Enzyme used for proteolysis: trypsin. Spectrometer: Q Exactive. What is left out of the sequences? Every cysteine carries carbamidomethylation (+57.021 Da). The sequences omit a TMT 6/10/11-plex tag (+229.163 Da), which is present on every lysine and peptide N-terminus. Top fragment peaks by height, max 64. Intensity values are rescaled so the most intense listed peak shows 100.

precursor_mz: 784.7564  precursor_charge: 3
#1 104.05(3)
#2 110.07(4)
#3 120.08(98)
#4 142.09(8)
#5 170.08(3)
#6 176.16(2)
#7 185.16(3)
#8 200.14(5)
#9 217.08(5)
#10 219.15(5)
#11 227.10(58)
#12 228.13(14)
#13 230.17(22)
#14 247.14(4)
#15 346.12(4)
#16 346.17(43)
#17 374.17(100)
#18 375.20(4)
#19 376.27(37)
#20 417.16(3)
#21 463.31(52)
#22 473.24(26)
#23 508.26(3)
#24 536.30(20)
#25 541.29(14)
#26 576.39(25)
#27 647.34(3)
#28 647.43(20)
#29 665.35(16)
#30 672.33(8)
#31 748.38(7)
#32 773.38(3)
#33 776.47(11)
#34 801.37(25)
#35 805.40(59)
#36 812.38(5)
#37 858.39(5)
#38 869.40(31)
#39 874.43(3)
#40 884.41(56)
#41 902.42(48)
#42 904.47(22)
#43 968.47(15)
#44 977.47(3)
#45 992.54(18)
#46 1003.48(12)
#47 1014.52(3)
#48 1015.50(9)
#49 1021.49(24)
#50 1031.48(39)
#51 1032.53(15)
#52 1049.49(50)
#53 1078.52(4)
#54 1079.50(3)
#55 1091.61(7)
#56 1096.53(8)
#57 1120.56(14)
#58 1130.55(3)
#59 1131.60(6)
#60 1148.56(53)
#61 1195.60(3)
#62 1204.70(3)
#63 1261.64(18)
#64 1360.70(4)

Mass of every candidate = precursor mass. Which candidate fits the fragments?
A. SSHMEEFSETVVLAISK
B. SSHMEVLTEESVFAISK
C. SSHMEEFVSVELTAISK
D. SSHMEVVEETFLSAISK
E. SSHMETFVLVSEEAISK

Selected: E, SSHMETFVLVSEEAISK. Matches among the b and y ions: 7 for A, 7 for B, 7 for C, 7 for D and 16 for E.

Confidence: high, 99%
Annotated peaks: 104.05 (imm(M)) | 110.07 (imm(H)) | 120.08 (imm(F)) | 217.08 (int SE) | 219.15 (int FV-28) | 230.17 (cleaved tag) | 247.14 (int FV) | 346.12 (int SEE) | 376.27 (y1) | 417.16 (int SEEA) | 463.31 (y2) | 541.29 (b3) | 576.39 (y3) | 647.43 (y4) | 672.33 (b4) | 773.38 (a5) | 776.47 (y5) | 801.37 (b5) | 874.43 (a6) | 884.41 (b6-18) | 902.42 (b6) | 992.54 (y7) | 1021.49 (a7) | 1031.48 (b7-18) | 1049.49 (b7) | 1091.61 (y8) | 1120.56 (a8) | 1130.55 (b8-18) | 1148.56 (b8) | 1204.70 (y9) | 1261.64 (b9) | 1360.70 (b10)